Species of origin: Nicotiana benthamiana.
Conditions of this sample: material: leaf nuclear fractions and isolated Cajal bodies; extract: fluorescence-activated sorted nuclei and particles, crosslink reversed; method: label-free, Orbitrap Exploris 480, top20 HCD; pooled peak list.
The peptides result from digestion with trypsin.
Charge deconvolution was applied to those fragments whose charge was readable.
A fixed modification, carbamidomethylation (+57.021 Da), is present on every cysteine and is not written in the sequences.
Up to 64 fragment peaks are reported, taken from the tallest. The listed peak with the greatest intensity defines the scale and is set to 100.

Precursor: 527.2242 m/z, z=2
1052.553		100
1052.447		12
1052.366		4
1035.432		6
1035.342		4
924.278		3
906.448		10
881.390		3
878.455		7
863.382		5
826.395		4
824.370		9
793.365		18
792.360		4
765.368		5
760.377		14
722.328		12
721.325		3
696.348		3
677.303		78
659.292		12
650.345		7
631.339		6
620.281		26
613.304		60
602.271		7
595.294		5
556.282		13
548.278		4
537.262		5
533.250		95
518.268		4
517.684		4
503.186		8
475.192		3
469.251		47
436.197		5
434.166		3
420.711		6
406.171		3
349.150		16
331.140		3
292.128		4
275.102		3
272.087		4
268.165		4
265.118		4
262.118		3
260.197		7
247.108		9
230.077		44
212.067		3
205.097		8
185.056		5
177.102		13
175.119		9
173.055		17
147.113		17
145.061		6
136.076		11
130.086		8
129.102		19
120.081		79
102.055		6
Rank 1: DGGFGSPGGM(+15.99)R - 99%
Calculated monoisotopic mass: 1052.4345 Da
Cleavages seen: 7 of 10
Precursor neutral mass: 1052.434 Da
Residues whose order the peaks leave open: D1-G2, G8-M10
Ions assigned: 120.081 is F immonium, 145.061 is a2, 173.055 is b2, 175.119 is y1, 177.102 is internal-GF-CO, 205.097 is internal-GF, 212.067 is b3-H2O, 230.077 is b3, 262.118 is internal-GGF, 292.128 is internal-FGS, 349.150 is internal-GFGS, 406.171 is a5, 434.166 is b5, 436.197 is y4, 469.251 is y5-CH4SO, 503.186 is b6-H2O, 533.250 is y5, 556.282 is y6-CH4SO, 602.271 is y6-H2O, 613.304 is y7-CH4SO, 620.281 is y6, 659.292 is y7-H2O, 677.303 is y7, 760.377 is y8-CH4SO, 824.370 is y8, 863.382 is y9-H2O, 881.390 is y9